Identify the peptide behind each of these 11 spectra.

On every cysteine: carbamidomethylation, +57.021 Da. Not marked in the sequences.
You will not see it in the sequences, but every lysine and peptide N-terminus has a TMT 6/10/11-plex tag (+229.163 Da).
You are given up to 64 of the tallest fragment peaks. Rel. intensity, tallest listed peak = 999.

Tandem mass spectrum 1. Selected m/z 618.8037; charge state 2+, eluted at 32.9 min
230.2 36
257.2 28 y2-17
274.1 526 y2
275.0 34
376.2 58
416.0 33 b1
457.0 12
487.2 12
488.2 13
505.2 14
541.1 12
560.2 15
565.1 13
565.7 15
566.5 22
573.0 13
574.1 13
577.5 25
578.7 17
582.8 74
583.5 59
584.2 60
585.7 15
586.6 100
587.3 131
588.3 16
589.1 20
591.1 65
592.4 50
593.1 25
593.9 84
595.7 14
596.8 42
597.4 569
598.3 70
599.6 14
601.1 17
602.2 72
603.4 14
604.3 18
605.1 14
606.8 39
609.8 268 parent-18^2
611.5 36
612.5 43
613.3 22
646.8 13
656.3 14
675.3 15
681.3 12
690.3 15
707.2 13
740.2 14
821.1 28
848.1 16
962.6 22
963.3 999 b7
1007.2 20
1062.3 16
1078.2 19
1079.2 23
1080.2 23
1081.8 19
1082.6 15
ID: WGGCSADVR
Assignment confidence: 0.95
Modifications: only the fixed ones | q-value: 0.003 | Neutral mass: 1235.593 Da

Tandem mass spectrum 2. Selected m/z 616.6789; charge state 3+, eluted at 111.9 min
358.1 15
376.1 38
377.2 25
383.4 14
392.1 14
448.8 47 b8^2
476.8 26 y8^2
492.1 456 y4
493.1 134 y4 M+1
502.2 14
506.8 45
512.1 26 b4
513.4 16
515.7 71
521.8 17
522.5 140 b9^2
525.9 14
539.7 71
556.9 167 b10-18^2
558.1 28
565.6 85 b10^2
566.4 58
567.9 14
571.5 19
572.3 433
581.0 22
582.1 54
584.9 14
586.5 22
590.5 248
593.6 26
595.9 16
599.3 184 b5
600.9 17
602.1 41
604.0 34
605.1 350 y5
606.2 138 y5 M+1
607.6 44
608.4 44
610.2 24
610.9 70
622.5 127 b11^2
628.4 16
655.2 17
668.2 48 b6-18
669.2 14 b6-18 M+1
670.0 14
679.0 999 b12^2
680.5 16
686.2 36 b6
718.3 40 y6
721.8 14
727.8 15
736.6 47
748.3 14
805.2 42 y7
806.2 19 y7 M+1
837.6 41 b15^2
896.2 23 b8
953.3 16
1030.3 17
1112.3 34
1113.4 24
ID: AGPGSSPLFSLLPGYR
Assignment confidence: 0.99
Modifications: only the fixed ones | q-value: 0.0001 | Neutral mass: 1847.015 Da

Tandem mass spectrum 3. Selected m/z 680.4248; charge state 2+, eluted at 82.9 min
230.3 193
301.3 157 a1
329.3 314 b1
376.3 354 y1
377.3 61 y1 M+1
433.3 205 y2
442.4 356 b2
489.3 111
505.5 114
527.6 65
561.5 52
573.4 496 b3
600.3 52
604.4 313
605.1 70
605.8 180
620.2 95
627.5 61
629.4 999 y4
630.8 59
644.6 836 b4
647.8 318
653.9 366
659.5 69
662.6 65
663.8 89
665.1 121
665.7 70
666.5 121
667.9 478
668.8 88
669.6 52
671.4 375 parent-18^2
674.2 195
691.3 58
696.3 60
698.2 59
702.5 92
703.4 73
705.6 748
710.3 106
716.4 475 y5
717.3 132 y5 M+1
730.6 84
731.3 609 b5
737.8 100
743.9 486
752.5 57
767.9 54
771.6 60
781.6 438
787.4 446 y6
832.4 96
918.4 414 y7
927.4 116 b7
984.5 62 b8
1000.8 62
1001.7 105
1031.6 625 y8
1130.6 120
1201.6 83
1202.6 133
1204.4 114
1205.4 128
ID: VLMASPVGK
Assignment confidence: 0.99
Modifications: only the fixed ones | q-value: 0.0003 | Neutral mass: 1358.835 Da

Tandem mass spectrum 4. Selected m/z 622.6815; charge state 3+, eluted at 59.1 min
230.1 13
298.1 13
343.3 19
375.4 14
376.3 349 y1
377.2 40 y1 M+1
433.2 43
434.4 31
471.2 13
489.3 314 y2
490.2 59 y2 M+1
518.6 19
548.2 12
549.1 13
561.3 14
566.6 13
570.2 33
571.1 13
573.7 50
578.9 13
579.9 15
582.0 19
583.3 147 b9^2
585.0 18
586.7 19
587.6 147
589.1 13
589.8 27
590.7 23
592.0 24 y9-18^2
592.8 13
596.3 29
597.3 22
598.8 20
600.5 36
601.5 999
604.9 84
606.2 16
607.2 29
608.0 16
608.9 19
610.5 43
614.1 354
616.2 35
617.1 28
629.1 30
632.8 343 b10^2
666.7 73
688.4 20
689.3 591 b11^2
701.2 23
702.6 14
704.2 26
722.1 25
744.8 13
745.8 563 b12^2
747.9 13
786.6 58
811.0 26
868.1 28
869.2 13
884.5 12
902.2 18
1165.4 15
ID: TM(+15.99)STSDPAEVLIK
Assignment confidence: 0.90
Modifications: oxidation on M2 | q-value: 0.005 | Neutral mass: 1865.023 Da

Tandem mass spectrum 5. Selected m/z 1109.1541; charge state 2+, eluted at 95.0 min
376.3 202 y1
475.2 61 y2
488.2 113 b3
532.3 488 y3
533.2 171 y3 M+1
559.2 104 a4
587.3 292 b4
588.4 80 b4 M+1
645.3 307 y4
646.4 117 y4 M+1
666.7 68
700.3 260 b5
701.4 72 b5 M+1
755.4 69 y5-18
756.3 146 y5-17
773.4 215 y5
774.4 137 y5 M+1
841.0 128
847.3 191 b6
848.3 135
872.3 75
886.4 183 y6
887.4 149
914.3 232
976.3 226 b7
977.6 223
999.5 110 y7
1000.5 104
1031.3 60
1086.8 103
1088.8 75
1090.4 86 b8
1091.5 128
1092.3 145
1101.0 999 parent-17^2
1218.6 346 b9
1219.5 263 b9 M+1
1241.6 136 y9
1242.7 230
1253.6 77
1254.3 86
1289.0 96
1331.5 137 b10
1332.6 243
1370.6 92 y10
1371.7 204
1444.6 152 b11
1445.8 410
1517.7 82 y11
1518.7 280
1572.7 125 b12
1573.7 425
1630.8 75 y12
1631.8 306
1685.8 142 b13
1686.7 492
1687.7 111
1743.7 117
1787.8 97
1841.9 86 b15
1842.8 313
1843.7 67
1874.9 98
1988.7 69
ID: NSGVLFENQLLQIGVK
Assignment confidence: 0.99
Modifications: only the fixed ones | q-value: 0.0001 | Neutral mass: 2216.294 Da

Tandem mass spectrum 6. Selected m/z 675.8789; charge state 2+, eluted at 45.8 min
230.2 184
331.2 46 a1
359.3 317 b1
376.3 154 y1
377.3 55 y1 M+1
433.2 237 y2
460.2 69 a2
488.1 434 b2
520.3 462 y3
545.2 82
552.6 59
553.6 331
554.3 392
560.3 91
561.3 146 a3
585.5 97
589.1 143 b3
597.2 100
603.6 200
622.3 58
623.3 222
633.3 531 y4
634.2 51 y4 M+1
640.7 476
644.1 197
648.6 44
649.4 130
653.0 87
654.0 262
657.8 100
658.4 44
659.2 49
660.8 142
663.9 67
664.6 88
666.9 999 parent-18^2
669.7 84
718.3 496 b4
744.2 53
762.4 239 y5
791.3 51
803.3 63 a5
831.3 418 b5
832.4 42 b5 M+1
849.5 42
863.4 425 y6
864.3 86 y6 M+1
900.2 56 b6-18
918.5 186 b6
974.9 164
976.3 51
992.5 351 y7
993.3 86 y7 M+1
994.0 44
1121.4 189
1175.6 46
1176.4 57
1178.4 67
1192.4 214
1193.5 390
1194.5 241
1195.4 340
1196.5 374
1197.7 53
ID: EETELSGK
Assignment confidence: 0.99
Modifications: only the fixed ones | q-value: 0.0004 | Neutral mass: 1349.743 Da

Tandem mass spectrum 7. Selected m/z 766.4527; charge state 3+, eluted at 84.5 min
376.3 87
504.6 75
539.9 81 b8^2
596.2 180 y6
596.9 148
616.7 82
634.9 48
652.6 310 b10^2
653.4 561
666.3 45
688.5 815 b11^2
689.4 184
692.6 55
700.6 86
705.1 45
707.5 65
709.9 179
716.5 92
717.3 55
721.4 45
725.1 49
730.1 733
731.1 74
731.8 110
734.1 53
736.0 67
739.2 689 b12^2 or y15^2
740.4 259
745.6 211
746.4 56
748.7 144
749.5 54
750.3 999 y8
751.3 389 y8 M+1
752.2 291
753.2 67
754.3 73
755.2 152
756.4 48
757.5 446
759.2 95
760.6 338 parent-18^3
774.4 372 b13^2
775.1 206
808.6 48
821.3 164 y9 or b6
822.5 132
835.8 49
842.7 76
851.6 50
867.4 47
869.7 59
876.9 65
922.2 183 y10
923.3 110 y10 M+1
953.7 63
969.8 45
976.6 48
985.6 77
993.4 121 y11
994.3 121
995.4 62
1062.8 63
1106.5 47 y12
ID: RPPALGWALLATAPGPGLGPR
Assignment confidence: 0.99
Modifications: only the fixed ones | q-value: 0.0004 | Neutral mass: 2296.336 Da

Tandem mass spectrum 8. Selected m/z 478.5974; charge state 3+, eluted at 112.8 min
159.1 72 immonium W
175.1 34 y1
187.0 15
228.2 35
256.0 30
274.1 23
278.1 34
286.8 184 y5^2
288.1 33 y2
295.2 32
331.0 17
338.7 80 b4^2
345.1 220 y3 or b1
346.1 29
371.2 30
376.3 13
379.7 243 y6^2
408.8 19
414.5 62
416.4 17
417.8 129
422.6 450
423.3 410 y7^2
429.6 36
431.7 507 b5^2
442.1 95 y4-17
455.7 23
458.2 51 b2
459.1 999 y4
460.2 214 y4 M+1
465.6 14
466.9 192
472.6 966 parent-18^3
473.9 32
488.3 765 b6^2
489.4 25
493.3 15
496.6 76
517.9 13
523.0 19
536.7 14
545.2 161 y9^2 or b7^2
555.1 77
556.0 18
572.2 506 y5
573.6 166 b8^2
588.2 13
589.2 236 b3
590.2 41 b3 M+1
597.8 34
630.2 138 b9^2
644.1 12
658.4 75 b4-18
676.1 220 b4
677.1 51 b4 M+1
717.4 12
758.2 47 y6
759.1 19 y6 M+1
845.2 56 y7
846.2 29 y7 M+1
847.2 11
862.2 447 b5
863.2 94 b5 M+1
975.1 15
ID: DLMSWINGIR
Assignment confidence: 0.99
Modifications: only the fixed ones | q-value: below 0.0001 | Neutral mass: 1432.770 Da

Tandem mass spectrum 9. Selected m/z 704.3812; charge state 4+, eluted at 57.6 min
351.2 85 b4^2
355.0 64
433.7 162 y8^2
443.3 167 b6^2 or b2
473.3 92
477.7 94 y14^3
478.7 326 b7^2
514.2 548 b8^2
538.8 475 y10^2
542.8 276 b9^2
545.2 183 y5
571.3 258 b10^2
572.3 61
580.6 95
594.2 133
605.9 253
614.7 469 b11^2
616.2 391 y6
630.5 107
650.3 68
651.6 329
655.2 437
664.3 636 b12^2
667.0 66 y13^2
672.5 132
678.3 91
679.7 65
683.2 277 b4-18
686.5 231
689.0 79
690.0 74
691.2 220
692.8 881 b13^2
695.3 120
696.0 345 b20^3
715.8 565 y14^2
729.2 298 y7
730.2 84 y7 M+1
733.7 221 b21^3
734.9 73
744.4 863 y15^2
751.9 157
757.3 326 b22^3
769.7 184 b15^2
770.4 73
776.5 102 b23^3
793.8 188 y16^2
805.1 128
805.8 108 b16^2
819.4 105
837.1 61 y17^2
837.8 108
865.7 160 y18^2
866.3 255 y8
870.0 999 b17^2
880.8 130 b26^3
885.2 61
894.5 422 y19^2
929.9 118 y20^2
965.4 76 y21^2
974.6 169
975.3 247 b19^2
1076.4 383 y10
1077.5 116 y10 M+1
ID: RGEELAAAGGSVGPGAEPLHLAGLAER
Assignment confidence: 0.99
Modifications: only the fixed ones | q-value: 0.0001 | Neutral mass: 2813.496 Da

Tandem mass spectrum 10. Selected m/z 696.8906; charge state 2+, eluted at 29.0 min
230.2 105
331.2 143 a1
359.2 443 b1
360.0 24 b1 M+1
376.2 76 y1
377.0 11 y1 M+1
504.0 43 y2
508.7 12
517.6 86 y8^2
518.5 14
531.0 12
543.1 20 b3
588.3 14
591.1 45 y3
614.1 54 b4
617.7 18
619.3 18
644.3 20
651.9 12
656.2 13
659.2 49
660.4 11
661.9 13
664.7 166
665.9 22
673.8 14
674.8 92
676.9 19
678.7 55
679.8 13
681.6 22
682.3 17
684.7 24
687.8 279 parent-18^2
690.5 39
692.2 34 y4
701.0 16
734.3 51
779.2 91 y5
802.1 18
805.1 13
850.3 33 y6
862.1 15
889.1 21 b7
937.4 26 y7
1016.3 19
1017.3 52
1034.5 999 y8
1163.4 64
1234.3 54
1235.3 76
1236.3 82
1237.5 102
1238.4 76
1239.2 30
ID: EPSASTSQK
Assignment confidence: 0.99
Modifications: only the fixed ones | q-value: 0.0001 | Neutral mass: 1391.767 Da

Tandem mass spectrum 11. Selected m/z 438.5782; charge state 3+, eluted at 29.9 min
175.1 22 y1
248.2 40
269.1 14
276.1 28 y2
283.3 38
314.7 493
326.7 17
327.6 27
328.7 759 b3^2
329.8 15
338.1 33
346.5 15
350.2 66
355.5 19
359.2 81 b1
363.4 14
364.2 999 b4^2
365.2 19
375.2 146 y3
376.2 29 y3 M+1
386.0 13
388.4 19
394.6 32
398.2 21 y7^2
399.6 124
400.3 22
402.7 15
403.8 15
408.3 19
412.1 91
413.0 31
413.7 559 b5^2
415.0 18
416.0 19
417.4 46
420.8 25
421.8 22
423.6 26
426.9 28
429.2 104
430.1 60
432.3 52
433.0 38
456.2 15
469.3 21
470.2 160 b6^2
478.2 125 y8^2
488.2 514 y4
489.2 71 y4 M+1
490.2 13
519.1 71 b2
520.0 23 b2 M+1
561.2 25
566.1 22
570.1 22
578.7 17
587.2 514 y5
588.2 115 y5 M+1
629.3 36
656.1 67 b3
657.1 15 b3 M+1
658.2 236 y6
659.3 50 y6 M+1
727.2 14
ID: ECHAVLVTR
Assignment confidence: 0.99
Modifications: only the fixed ones | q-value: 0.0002 | Neutral mass: 1312.713 Da

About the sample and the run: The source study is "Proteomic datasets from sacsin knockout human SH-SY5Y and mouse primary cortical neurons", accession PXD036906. The sample analysed here came from Mus musculus. The study asks how loss of sacsin, the protein mutated in the inherited cerebellar ataxia ARSACS, causes cellular deficits. Sacsin knockout and wild type human SH-SY5Y cells and mouse primary cortical neurons were profiled by proteome, phosphoproteome, kinome and surfaceome analyses. The single run here is a TMT-multiplexed primary neuron proteome search result that combines both genotypes. For digestion, trypsin was used. Fragmentation | CID. Low-resolution MS/MS; allow 0.5 m/z on fragment masses.